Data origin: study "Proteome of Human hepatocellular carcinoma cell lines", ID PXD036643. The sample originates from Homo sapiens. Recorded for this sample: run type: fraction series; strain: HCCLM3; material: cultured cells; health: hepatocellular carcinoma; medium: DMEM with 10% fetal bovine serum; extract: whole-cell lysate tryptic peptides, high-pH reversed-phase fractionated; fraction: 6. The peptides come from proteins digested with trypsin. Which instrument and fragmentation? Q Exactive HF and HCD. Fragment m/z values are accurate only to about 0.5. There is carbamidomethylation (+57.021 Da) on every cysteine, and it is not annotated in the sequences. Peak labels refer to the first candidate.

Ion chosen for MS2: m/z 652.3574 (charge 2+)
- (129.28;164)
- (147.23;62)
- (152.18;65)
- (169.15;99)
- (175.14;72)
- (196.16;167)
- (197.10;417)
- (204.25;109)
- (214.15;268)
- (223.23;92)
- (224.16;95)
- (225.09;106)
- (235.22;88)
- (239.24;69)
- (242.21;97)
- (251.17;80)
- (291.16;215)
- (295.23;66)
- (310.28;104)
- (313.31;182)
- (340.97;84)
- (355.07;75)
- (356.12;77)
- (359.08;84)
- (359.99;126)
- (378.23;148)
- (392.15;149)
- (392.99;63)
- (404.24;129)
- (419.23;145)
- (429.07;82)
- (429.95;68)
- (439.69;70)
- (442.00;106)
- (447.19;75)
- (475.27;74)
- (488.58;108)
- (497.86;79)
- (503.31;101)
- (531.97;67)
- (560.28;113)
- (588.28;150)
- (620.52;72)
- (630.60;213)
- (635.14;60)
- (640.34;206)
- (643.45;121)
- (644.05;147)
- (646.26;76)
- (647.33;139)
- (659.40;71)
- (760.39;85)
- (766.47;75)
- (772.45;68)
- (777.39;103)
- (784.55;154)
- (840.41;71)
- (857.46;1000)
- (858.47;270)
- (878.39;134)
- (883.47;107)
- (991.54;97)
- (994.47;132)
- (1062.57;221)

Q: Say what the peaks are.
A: {"b9": 857.46, "b9 13C": 858.47, "a2 or y2-H2O": 214.15, "y11": 1062.57, "b7-NH3": 640.34, "b3": 313.31, "y12²⁺": 588.28, "y6": 647.33, "parent-H2O²⁺": 643.45, "y5": 560.28, "b2-NH3": 225.09, "b2": 242.21, "y10": 991.54, "b2-H2O": 224.16, "y4": 447.19, "y1": 175.14, "b9-NH3": 840.41, "y11²⁺": 531.97, "b3-H2O": 295.23}

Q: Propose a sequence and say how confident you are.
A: QLAGGMVSLKSGR
Reliability: 0.90
Other candidates: PVIHPLSSPSNR, probability 0.05

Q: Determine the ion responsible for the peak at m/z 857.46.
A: m/z 857.46 is b9: the first 9 residues (QLAGGMVSL), charge 1+.

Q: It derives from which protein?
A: Microtubule-actin cross-linking factor 1, isoforms 1/2/3/4/5 (MACF1, Q9UPN3), residues 1737 to 1749.

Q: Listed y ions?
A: y1, y4, y5, y6, y10, y11 and y12.

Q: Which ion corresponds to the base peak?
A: m/z 857.46 is labelled b9, which refers to the first 9 residues (QLAGGMVSL), charge 1+.